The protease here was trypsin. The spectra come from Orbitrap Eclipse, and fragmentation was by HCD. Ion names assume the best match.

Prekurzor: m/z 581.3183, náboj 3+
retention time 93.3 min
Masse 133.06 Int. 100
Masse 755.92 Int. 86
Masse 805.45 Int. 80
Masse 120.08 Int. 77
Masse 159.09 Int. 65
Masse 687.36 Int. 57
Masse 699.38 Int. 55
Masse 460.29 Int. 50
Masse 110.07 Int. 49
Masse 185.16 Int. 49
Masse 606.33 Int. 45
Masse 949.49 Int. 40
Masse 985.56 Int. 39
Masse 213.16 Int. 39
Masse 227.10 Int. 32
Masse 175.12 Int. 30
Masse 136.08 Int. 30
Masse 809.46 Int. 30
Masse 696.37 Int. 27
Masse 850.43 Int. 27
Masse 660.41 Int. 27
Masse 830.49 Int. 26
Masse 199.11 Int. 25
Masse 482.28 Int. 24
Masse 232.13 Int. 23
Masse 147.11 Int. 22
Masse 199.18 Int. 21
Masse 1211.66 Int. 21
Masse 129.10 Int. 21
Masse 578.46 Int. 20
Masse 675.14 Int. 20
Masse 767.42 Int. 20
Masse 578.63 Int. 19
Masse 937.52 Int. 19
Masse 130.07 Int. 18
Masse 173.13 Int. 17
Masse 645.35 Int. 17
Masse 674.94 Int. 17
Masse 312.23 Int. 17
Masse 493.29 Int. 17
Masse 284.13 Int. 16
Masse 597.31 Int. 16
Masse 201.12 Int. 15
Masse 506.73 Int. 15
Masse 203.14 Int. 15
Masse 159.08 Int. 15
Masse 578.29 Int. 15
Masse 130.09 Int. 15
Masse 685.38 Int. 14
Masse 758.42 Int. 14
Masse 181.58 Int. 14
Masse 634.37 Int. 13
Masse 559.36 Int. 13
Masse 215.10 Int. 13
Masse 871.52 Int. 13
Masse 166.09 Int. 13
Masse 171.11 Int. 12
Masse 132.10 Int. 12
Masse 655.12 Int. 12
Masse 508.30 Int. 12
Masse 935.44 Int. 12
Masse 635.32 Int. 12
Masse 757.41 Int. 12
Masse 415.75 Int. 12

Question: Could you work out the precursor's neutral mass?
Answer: 1740.933 Da. Working: subtract the proton mass 1.00728 from the m/z, then multiply by 3.

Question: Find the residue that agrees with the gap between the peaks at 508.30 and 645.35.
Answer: The spacing comes out at 137.05. That corresponds to histidine (H), residue mass 137.06.

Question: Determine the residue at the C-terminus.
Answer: N, asparagine.

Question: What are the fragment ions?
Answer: 133.06 y(1); 232.13 y(2); 171.11 b(2); 508.30 b(5); 645.35 b(6); 871.52 b(8); 985.56 b(9); 493.29 b(9)^2; 1211.66 b(11); 606.33 b(11)^2; 699.38 b(12)^2; 755.92 b(13)^2; 805.45 b(14)^2; 215.10 y(2)-NH3; 110.07 immonium H; 159.09 immonium W

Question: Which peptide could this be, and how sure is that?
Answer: AVVHTHLLNPEWLVN
Confidence: 0.99